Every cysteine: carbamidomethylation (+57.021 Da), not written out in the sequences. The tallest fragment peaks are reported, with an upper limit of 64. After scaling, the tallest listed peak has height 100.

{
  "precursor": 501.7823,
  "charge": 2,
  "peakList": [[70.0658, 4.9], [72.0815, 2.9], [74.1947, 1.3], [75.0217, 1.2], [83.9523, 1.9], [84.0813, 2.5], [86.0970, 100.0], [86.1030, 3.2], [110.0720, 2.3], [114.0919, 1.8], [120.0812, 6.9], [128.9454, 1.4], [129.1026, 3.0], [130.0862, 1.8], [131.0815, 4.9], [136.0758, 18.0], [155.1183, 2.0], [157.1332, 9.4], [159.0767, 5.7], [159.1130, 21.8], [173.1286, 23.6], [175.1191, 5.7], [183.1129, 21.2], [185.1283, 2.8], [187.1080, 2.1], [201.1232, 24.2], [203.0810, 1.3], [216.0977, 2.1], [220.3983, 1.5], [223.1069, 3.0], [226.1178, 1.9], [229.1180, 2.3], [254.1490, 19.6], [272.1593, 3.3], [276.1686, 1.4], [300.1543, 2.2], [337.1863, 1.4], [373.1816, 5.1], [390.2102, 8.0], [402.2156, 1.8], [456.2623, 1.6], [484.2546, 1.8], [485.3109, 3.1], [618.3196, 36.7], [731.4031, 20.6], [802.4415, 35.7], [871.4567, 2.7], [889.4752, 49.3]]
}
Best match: ISALDINTR
ID confidence: near certain, 99%
Modifications: none | Theoretical neutral mass: 1001.5506 Da | Mass error: -0.5 ppm | Matched intensity: 80% | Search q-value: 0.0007 | Source protein: NADP-dependent oxidoreductase domain-containing protein (BJF96_g1088, A0A2J8CTC6) | Location: 299-307 | Organism: Verticillium dahliae | Residues whose order the peaks leave open: D5-I6
Marked peaks: y1 (175.1191), y2 (276.1686), y3 (390.2102), y5 (618.3196), y6 (731.4031), y7 (802.4415), y8 (889.4752), b2 (201.1232), b3 (272.1593), y3-NH3 (373.1816), y8-H2O (871.4567), b2-H2O (183.1129), b3-H2O (254.1490), a2 (173.1286), SA-CO internal (131.0815), AL-CO internal (157.1332), SA internal (159.0767), AL internal (185.1283), NT internal (216.0977), LD internal (229.1180), ALD internal (300.1543), Imm-L/I (86.0970)

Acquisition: Species: Verticillium dahliae JR2. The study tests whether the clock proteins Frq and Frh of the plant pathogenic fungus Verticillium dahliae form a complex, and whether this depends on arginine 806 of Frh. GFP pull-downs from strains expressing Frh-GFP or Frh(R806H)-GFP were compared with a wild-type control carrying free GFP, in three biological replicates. Sample conditions: strain: JR2; material: mycelium; medium: simulated xylem medium; time: 2 days; extract: GFP pull-down eluate. The protease here was trypsin. The mass spectrometer used for acquisition was Q Exactive HF. Fragments with a clear isotope pattern were recalculated as singly charged ions.